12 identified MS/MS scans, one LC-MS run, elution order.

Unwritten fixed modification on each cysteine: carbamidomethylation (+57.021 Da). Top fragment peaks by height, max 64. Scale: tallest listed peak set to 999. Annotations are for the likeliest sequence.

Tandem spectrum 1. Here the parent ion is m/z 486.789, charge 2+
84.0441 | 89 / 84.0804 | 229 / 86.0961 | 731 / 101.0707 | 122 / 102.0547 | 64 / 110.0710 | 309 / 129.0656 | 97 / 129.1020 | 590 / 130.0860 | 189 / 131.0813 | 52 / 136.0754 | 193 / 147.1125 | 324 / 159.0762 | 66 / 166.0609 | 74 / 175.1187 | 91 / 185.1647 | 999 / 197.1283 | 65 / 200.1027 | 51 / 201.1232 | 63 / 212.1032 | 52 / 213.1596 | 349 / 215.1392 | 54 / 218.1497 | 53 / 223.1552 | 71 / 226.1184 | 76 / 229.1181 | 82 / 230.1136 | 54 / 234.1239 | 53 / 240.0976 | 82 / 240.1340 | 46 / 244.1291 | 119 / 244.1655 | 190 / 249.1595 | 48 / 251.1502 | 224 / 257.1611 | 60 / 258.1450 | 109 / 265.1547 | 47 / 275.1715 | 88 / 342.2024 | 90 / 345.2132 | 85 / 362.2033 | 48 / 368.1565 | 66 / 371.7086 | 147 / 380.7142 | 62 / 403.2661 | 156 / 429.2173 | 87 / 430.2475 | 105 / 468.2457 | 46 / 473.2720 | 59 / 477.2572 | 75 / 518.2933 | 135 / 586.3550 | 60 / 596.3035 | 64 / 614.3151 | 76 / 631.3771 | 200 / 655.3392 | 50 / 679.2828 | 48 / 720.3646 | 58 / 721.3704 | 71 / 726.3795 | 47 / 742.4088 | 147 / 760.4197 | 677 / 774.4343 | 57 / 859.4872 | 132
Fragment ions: 185.1647 a2, 86.0961 immonium L/I, 760.4197 y6, 129.1020 y1-H2O, 213.1596 b2, 147.1125 y1, 84.0804 immonium K-NH3, 631.3771 y5, 130.0860 y1-NH3, 403.2661 y3, 371.7086 y6-H2O^2, 742.4088 y6-H2O, 518.2933 y4, 859.4872 y7, 101.0707 immonium Q, 244.1291 int(DK), 258.1450 y2-NH3, 430.2475 y7^2, 342.2024 b3, 84.0441 immonium E-H2O, 275.1715 y2, 229.1181 int(VE), 102.0547 immonium E, 201.1232 int(VE-CO), 380.7142 y6^2, 257.1611 y2-H2O
Possible peptides:
1. LVEIDKQK, 99%
Modified residues: none
Explained intensity: 67%
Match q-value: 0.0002

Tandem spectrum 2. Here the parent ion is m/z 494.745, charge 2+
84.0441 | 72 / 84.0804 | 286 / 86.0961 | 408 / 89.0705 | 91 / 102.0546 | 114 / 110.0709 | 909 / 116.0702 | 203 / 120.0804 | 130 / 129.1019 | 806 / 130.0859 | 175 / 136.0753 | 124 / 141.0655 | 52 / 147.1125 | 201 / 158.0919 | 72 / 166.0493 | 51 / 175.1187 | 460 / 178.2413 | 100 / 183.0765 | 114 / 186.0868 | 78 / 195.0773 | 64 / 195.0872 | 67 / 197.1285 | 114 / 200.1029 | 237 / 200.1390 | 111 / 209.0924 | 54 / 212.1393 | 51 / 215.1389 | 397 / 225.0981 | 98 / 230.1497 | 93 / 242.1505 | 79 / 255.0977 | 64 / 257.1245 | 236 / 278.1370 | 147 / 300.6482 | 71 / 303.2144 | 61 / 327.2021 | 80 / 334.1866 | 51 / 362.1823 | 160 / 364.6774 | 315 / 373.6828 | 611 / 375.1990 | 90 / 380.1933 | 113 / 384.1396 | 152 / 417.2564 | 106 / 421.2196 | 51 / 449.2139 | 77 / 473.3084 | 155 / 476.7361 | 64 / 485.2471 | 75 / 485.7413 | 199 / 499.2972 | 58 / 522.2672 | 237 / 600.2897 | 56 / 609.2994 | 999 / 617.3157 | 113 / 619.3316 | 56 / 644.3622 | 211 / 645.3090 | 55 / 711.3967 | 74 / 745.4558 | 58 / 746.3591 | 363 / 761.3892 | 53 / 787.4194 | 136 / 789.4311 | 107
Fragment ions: 609.2994 y5, 110.0709 immonium H, 373.6828 y6^2, 175.1187 y1, 86.0961 immonium L/I, 215.1389 a2, 746.3591 y6, 364.6774 y6-H2O^2, 522.2672 y4, 485.7413 p-H2O^2, 362.1823 b3-H2O, 120.0804 immonium F, 102.0546 a1, 380.1933 b3, 225.0981 int(HS), 375.1990 y3, 449.2139 b4-H2O, 485.2471 int(IHSF), 84.0441 immonium E-H2O, 158.0919 y1-NH3, 421.2196 y7-H2O^2
Possible peptides:
1. EIHSFAER, 99%
Modified residues: none
Explained intensity: 53%
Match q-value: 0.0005

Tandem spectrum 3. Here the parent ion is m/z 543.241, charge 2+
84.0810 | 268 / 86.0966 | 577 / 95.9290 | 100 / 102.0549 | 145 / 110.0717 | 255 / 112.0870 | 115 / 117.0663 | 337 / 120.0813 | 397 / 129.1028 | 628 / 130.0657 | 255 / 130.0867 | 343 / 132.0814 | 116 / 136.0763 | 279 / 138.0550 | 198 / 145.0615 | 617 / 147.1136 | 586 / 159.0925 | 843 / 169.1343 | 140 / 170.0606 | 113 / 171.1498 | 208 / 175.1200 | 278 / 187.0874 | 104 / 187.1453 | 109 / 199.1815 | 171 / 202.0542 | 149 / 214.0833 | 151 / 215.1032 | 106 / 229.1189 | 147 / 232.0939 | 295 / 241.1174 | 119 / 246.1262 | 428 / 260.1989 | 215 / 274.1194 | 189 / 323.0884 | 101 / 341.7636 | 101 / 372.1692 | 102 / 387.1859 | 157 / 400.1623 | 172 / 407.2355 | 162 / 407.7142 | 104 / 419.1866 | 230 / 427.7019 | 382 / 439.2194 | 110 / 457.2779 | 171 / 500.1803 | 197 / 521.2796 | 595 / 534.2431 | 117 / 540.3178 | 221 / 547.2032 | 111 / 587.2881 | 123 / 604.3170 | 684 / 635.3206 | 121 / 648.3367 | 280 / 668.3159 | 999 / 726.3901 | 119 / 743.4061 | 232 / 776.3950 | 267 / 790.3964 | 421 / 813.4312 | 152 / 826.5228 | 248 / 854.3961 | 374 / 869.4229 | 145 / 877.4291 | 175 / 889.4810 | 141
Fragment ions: 668.3159 y5, 159.0925 immonium W, 604.3170 y5-CH4SO, 129.1028 y1-H2O, 145.0615 b2, 521.2796 y4, 147.1136 y1, 86.0966 immonium L/I, 246.1262 int(SW-CO), 790.3964 y6-CH4SO, 427.7019 y6^2, 854.3961 y6, 130.0867 y1-NH3, 117.0663 a2, 232.0939 b3, 84.0810 immonium K-NH3, 419.1866 y6-NH3^2, 260.1989 y2, 274.1194 int(SW), 877.4291 y7-CH4SO, 400.1623 b4-H2O, 457.2779 y4-CH4SO, 407.2355 y3, 214.0833 b3-H2O, 534.2431 p-H2O^2, 547.2032 b5-H2O
Possible peptides:
1. SGSWM[Oxidation]NM[Oxidation]IK, 99%
Modified residues: oxidation on M5 and oxidation on M7
Explained intensity: 61%
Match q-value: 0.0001

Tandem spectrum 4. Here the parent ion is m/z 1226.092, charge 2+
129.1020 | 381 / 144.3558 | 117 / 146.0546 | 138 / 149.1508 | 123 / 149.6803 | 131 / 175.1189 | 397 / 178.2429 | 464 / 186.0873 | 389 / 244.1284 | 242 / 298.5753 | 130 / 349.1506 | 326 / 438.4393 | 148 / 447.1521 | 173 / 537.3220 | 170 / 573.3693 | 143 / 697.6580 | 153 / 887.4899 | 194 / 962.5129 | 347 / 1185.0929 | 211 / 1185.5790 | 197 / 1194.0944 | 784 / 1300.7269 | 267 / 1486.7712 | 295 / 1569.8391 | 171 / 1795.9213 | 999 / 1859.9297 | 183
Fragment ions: 1795.9213 y16-CH4SO, 1194.0944 p-CH4SO^2, 175.1189 y1, 186.0873 b2, 349.1506 b3, 1486.7712 y13, 1300.7269 y11, 887.4899 y7, 1859.9297 y16, 447.1521 b4-NH3
Possible peptides:
1. NAYDKPEM[Oxidation]GEEGVKNLLKEDR, 90%
Modified residues: oxidation on M8
Explained intensity: 55%
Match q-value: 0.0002

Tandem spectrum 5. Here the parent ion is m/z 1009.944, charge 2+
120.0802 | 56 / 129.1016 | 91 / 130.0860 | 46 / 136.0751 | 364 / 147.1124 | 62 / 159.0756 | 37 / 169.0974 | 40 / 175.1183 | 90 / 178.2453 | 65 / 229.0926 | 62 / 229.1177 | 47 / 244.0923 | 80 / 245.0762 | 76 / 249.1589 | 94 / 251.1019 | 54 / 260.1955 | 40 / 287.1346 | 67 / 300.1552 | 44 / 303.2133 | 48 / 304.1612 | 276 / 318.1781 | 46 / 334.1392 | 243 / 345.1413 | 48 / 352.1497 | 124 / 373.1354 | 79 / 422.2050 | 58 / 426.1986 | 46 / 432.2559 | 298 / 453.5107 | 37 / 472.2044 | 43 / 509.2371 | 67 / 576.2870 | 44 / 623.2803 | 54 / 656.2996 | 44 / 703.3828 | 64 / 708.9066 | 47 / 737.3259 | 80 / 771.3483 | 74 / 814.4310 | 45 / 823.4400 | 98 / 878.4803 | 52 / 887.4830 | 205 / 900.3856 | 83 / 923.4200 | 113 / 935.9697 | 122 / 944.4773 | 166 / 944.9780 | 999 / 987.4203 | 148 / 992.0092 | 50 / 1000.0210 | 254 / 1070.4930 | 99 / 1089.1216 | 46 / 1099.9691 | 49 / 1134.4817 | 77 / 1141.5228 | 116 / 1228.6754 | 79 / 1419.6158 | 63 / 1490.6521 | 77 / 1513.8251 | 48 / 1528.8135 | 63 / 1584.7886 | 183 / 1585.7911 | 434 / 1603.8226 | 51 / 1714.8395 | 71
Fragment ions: 136.0751 immonium Y, 334.1392 b3-H2O, 987.4203 y8, 352.1497 b3, 1141.5228 y10-CH4SO, 923.4200 y8-CH4SO, 1070.4930 y9-CH4SO, 129.1016 y1-H2O, 900.3856 y7, 737.3259 y6, 1134.4817 y9, 1490.6521 y13-CH4SO, 509.2371 y4, 1419.6158 y12-CH4SO, 147.1124 y1, 422.2050 y3, 120.0802 immonium F, 623.2803 y5, 130.0860 y1-NH3, 300.1552 int(IAD)
Possible peptides:
1. TSYIADYAFSYNNSM[Oxidation]QK, 99%
Modified residues: oxidation on M15
Explained intensity: 29%
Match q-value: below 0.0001

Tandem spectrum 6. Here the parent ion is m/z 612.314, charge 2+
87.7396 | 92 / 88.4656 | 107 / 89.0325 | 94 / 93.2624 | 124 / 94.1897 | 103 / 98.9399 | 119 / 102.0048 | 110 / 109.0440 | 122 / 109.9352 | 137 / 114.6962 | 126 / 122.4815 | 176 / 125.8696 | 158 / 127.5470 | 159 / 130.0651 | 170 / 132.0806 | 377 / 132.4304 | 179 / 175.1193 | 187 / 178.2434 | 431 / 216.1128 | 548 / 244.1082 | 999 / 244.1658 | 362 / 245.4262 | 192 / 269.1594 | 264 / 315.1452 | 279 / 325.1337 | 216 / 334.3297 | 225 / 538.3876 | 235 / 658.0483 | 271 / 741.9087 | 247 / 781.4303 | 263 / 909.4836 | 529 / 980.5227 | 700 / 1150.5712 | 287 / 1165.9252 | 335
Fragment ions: 244.1082 b2, 980.5227 y9, 216.1128 a2, 909.4836 y8, 244.1658 y2, 315.1452 b3, 781.4303 y6
Possible peptides:
1. GWAGAFLYNPK, 90%
Modified residues: none
Explained intensity: 41%
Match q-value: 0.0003

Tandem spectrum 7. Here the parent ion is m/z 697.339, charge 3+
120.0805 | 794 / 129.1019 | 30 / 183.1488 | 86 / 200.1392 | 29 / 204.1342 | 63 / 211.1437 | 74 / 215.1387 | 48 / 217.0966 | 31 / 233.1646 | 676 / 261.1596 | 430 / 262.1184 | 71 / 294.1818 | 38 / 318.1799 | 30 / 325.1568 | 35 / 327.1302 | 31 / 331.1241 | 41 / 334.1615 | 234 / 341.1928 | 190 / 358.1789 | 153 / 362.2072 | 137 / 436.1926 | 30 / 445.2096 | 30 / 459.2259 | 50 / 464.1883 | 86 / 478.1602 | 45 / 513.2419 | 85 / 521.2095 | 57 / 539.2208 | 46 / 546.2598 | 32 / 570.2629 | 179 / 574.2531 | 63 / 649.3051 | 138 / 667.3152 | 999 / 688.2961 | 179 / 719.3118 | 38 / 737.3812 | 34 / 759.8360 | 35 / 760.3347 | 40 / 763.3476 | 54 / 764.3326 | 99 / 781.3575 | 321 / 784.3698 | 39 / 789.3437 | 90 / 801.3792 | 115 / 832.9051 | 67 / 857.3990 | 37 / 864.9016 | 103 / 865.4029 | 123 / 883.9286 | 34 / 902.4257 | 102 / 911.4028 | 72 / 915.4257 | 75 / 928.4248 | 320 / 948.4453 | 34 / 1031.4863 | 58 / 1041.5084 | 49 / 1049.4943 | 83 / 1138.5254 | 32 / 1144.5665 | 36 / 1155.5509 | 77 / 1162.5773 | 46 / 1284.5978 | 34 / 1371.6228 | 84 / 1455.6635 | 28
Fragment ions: 667.3152 y7, 120.0805 immonium F, 233.1646 a2, 261.1596 b2, 781.3575 y8, 928.4248 y9, 334.1615 y7^2, 341.1928 y3, 570.2629 y6, 688.2961 int(PLM[Oxidation]SEN), 358.1789 int(PLM[Oxidation]), 649.3051 y7-H2O, 362.2072 b3, 865.4029 y16^2 isotope, 864.9016 y16^2, 764.3326 y8-NH3, 183.1488 int(PL-CO), 464.1883 int(PGGDH), 513.2419 y5, 1371.6228 y13, 1049.4943 b9, 1155.5509 y11, 915.4257 y17^2, 211.1437 int(PL), 911.4028 y9-NH3, 262.1184 int(FN), 832.9051 y16-CH4SO^2, 574.2531 int(PLM[Oxidation]SE), 204.1342 y2, 1031.4863 b9-H2O, 521.2095 int(PGGDHG), 763.3476 y8-H2O, 459.2259 int(TPLM[Oxidation]), 1041.5084 y10, 215.1387 int(LT), 1162.5773 b10, 478.1602 int(M[Oxidation]SEN), 331.1241 int(SEN), 760.3347 y14^2 isotope, 1144.5665 b10-H2O, 325.1568 y7-H2O^2, 759.8360 y14^2, 1284.5978 y12, 1138.5254 y11-NH3, 327.1302 int(PGGD), 445.2096 int(PLM[Oxidation]S), 129.1019 y1-H2O
Possible peptides:
1. FLTPLM[Oxidation]SENIFNPGGDHGK, 99%
Modified residues: oxidation on M6
Explained intensity: 90%
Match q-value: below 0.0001

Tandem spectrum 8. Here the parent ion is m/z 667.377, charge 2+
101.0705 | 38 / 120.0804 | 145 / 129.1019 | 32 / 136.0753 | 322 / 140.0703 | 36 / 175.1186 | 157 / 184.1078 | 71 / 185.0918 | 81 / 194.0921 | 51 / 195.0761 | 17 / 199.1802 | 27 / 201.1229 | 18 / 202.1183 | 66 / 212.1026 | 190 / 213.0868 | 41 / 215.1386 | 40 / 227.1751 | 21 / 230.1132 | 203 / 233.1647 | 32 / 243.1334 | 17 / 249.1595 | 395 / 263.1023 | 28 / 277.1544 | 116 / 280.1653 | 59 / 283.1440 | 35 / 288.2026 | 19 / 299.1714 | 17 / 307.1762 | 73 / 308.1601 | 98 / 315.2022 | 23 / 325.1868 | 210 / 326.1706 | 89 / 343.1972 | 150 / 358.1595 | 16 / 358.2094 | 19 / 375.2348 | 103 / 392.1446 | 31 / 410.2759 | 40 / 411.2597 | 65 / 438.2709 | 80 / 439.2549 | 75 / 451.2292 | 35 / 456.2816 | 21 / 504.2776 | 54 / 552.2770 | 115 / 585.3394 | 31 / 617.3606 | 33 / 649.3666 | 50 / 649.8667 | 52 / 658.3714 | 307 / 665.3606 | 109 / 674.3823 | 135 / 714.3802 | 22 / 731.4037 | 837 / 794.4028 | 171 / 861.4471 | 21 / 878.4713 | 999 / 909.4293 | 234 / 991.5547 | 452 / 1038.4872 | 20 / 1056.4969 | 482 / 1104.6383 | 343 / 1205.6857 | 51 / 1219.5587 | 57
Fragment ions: 878.4713 y8, 731.4037 y7, 991.5547 y9, 1104.6383 y10, 658.3714 p-H2O^2, 325.1868 b3-H2O, 230.1132 b2, 212.1026 b2-H2O, 175.1186 y1, 343.1972 b3, 120.0804 immonium F, 674.3823 y6, 375.2348 y3, 326.1706 b3-NH3, 438.2709 b4-H2O, 439.2549 b4-NH3, 202.1183 a2, 504.2776 y4, 1205.6857 y11, 213.0868 b2-NH3, 215.1386 int(TL), 101.0705 a1, 617.3606 y5, 585.3394 b5-H2O, 199.1802 int(LL-CO), 315.2022 a3, 714.3802 y7-NH3, 456.2816 b4, 227.1751 int(LL), 861.4471 y8-NH3, 288.2026 y2, 358.2094 y3-NH3, 201.1229 int(SI), 243.1334 int(LE)
Possible peptides:
1. QTLLFGGLESIR, 99%
Modified residues: none
Explained intensity: 63%
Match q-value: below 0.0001
Further peaks fit a co-eluting peptide: LYFDELTFER, 2+, precursor 666.83. Ions: 277.1544 b2, 451.2292 y3, 552.2770 y4, 665.3606 y5, 794.4028 y6, 909.4293 y7, 1056.4969 y8, 1219.5587 y9

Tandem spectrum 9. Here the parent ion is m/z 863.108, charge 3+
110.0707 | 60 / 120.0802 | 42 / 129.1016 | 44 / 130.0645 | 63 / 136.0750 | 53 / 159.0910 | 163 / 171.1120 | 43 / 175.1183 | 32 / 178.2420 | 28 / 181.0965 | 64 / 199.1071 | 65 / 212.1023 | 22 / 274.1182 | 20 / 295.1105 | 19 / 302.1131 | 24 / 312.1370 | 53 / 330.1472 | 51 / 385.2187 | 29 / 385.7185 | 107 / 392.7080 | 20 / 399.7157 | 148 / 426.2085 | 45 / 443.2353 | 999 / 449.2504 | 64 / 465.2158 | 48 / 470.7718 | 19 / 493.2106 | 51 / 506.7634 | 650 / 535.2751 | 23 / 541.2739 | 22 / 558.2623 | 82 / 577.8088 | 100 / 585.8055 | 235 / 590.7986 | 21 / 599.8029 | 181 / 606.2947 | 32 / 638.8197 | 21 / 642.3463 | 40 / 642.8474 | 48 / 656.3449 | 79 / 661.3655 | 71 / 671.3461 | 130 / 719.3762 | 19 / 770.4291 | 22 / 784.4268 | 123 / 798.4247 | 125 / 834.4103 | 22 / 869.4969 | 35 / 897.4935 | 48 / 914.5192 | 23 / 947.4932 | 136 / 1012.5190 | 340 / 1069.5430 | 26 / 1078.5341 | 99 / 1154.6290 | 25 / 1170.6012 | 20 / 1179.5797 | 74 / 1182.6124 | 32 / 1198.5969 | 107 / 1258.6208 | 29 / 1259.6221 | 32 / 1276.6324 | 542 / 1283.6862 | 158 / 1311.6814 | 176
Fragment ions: 443.2353 y4, 506.7634 b8^2, 1276.6324 y11, 1012.5190 b8, 599.8029 b9^2, 1311.6814 b10, 159.0910 immonium W, 1283.6862 a10, 399.7157 b6^2, 947.4932 y8, 671.3461 y6, 798.4247 b6, 784.4268 y7, 1198.5969 b9, 1078.5341 y9, 558.2623 y5, 656.3449 b10^2, 1179.5797 y10, 661.3655 b5, 199.1071 int(PT), 449.2504 b7^2, 181.0965 int(PT-H2O), 110.0707 immonium H, 136.0750 immonium Y, 312.1370 int(PTM-H2O), 493.2106 int(PTMY), 330.1472 int(PTM), 897.4935 b7, 426.2085 y4-NH3, 171.1120 int(PT-CO), 869.4969 a7, 175.1183 y1, 606.2947 int(PTMYL), 1259.6221 y11-H2O isotope, 385.2187 b3, 1258.6208 y11-H2O, 302.1131 int(DW), 212.1023 int(PN), 770.4291 a6, 590.7986 b9-H2O^2, 638.8197 y11^2, 274.1182 int(DW-CO), 1170.6012 a9, 719.3762 int(PTMYLI), 295.1105 int(MY)
Possible peptides:
1. IDRLYHVDWIPTMYLIDPNGR, 99%
Modified residues: none
Explained intensity: 85%
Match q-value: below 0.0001

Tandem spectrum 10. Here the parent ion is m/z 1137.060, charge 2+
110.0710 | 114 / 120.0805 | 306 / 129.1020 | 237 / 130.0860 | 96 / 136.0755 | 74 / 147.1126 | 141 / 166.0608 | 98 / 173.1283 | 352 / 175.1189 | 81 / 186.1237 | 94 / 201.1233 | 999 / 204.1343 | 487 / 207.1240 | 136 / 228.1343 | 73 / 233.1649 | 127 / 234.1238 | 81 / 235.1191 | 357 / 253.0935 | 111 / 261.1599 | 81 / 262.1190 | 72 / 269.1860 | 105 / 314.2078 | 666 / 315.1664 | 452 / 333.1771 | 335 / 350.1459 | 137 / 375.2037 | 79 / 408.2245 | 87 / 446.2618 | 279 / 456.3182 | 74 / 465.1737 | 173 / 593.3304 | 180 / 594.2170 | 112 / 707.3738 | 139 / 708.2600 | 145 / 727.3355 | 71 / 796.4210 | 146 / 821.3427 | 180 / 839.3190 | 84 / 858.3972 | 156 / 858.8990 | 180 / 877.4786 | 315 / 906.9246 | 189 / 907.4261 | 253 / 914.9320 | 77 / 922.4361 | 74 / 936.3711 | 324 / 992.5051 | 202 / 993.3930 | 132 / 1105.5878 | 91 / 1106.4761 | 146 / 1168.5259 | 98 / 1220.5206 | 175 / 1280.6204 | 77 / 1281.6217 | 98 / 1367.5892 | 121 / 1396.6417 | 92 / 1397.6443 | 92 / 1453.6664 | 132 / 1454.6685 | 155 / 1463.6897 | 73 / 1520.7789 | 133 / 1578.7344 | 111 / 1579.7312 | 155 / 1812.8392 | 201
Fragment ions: 201.1233 b2, 314.2078 b3, 204.1343 y2, 315.1664 y3-H2O, 235.1191 int(PH), 173.1283 a2, 333.1771 y3, 877.4786 y8, 120.0805 immonium F, 446.2618 y4, 907.4261 b8-H2O, 129.1020 y1-H2O, 992.5051 y9, 1812.8392 y16, 906.9246 y16^2, 858.8990 y15^2 isotope, 593.3304 y5, 465.1737 int(PHDD), 858.3972 y15^2, 1454.6685 b13 isotope, 1579.7312 y14 isotope, 708.2600 int(PHDDEN), 147.1126 y1, 707.3738 y6, 350.1459 int(PHD), 207.1240 int(PH-CO), 1453.6664 b13, 233.1649 int(LF-CO), 110.0710 immonium H, 594.2170 int(PHDDE), 253.0935 int(HD), 1578.7344 y14, 1168.5259 b10, 1281.6217 b11, 130.0860 y1-NH3, 186.1237 y2-H2O, 1396.6417 b12, 1397.6443 b12 isotope, 1105.5878 y10, 261.1599 int(LF), 234.1238 int(NF-CO), 375.2037 int(LNF), 1463.6897 y13, 228.1343 int(NL), 262.1190 int(NF), 727.3355 b13^2
Possible peptides:
1. SLLFPHDDENLDGLNFLEGK, 99%
Modified residues: none
Explained intensity: 81%
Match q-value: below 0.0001

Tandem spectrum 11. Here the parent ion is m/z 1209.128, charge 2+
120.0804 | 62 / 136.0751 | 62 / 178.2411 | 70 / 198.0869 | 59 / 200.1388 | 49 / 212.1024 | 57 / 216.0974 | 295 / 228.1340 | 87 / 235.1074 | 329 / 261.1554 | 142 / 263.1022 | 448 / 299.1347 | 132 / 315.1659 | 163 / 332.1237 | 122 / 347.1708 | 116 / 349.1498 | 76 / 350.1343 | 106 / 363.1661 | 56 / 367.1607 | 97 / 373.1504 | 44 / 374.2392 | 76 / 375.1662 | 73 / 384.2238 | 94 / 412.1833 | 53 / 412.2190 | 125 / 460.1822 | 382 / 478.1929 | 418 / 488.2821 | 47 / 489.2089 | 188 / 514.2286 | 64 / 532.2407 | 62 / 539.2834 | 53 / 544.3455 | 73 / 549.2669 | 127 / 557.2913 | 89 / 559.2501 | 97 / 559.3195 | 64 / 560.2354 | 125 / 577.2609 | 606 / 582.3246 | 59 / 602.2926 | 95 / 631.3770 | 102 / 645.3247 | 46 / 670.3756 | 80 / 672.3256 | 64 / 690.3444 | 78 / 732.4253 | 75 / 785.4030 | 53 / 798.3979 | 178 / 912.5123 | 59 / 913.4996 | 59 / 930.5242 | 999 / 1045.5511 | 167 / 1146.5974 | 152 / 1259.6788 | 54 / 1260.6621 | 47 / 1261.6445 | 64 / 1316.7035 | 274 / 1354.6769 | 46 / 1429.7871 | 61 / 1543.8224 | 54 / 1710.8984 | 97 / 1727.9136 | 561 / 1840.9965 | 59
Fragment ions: 930.5242 y9, 577.2609 b5, 1727.9136 y17, 263.1022 b2, 478.1929 b4, 460.1822 b4-H2O, 235.1074 a2, 216.0974 int(SQ), 1316.7035 y13, 1045.5511 y10, 315.1659 int(SQV), 1146.5974 y11, 261.1554 y2, 299.1347 int(PSN), 549.2669 a5, 412.2190 int(IPSN), 560.2354 b5-NH3, 332.1237 b3-H2O, 350.1343 b3, 631.3770 y6, 559.2501 b5-H2O, 1710.8984 y17-NH3, 557.2913 int(PTTSGL), 228.1340 int(QV), 690.3444 b6, 374.2392 y3, 732.4253 y7, 544.3455 y5, 120.0804 immonium F, 1429.7871 y14, 1840.9965 y18, 913.4996 y9-NH3, 912.5123 y9-H2O, 198.0869 int(SQ-H2O), 582.3246 int(PSNIGL), 363.1661 int(FSQ), 1259.6788 y12, 1543.8224 y15, 200.1388 int(QV-CO)
Possible peptides:
1. DFSQVIPSNIGLTDPTTSGLINK, 99%
Modified residues: none
Explained intensity: 79%
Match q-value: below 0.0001

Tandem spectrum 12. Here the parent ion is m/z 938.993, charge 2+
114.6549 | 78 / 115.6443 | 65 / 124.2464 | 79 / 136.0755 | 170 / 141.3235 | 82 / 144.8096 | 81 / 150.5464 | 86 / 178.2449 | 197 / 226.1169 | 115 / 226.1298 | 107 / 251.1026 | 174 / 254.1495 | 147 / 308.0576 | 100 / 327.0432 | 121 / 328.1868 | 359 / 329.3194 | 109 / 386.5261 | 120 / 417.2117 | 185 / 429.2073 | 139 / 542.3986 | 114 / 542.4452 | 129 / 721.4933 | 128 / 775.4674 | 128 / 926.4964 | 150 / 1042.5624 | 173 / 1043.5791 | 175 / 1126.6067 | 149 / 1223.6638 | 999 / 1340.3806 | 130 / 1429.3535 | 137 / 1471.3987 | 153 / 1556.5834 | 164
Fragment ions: 1223.6638 y10, 328.1868 b3, 136.0755 immonium Y, 926.4964 y7, 1126.6067 y9
Possible peptides:
1. IVDYYPSIFAIIFCR, 90%
Modified residues: only the fixed ones
Explained intensity: 35%
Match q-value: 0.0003

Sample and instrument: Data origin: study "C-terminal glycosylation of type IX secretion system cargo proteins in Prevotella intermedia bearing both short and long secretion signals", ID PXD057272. Source organism: Prevotella intermedia ATCC 25611 = DSM 20706. The study characterises C-terminal glycosylation and signal cleavage of type IX secretion system cargo proteins in Prevotella intermedia, which carry short or long C-terminal signal domains. Membrane and outer membrane vesicle fractions were partially deglycosylated, separated by SDS-PAGE into gel segments and analysed by LC-MS/MS; culture fluid proteins below 10 kDa were analysed to locate cleavage sites. Experimental condition: strain: ATCC 25611; medium: brain-heart infusion and tryptic soy broth with hemin, vitamin K and cysteine; time: 24 h growth. Digestion protease: trypsin. The mass spectrometer used for acquisition was Orbitrap Fusion Lumos.